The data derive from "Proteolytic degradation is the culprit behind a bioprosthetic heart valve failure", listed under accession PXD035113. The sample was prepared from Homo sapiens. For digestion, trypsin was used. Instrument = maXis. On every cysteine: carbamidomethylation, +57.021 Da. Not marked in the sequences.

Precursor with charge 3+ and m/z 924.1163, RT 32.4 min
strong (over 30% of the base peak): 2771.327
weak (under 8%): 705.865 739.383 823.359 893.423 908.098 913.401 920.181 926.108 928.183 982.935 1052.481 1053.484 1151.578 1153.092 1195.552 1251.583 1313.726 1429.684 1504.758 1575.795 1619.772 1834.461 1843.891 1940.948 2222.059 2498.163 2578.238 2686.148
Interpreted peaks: 1052.48 y8 | 1940.95 y16 | 1195.55 b10 | 1504.76 b13 +PLV | 1619.77 b14 +D | 1053.48 y8 iso1
Proposed peptide: CKPVN(-17.03)TFVHEPLVDVQNVCFQEK
Reliability: speculative
Alternatives: none